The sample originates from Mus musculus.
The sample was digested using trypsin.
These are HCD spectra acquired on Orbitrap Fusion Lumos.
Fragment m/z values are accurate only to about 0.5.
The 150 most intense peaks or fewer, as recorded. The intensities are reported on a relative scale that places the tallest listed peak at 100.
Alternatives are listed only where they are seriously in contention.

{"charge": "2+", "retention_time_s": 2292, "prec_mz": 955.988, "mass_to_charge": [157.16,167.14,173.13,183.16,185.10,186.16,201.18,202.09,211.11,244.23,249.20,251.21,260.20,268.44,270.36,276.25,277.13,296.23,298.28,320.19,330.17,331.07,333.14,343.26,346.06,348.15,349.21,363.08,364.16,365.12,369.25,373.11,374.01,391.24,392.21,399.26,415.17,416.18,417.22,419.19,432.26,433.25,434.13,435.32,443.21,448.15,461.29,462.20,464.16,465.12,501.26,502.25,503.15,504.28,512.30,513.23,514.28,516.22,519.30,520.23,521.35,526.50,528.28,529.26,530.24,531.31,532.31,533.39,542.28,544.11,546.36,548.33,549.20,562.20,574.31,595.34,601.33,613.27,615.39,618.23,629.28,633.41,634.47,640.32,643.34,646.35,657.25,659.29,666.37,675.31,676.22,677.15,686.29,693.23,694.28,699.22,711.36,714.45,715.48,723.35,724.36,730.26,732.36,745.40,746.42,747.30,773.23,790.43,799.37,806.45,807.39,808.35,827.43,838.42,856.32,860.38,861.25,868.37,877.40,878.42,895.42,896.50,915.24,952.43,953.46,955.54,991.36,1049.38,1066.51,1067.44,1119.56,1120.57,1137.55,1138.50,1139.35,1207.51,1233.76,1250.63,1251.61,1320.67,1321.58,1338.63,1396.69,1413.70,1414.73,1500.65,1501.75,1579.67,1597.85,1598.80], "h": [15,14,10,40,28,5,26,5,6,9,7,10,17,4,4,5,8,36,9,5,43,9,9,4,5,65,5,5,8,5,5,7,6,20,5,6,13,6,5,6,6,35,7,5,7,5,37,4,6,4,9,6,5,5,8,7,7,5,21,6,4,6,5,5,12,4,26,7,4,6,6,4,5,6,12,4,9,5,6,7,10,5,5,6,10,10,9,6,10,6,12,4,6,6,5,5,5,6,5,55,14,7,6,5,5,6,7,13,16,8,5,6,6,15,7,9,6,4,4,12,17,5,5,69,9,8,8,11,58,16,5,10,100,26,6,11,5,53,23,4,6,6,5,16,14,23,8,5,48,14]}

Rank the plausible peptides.
VTLPSYLANGGDGFQMIK
Reliability: 99%

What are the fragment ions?
y2 (260.20); y3 (391.24); y4 (519.30); y5 (666.37); y6 (723.35); y7 (838.42); y8 (895.42); y9 (952.43); y10 (1066.51); y11 (1137.55); y12 (1250.63); y13 (1413.70); y14 (1500.65); y15 (1597.85); y15++ (799.37); b2 (201.18); y4-H2O (501.26); y8-H2O (877.40); y8-NH3 (878.42); y10-NH3 (1049.38); y11-H2O (1119.56); y11-NH3 (1120.57); y13-NH3 (1396.69); y15-H2O (1579.67); y15-H2O++ (790.43); b2-H2O (183.16); b3-H2O (296.23); b6-H2O (643.34); b8-H2O (827.43); a2 (173.13); a6 (633.41); y3 13C (392.21); y4 13C (520.23); y6 13C (724.36); y8 13C (896.50); y9 13C (953.46); y10 13C (1067.44); y11 13C (1138.50); y12 13C (1251.61); y13 13C (1414.73); y14 13C (1501.75); y15 13C (1598.80)

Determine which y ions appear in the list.
y2, y3, y4, y5, y6, y7, y8, y9, y10, y11, y12, y13, y14 and y15.

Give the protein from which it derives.
5'-nucleotidase (Nt5e, Q61503), residues 497 to 514.

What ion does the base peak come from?
The peak at m/z 1137.55 is the ion y11, which here means the last 11 residues (ANGGDGFQMIK), charge 1+.

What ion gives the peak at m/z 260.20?
The peak at m/z 260.20 is y2: the last 2 residues (IK), charge 1+.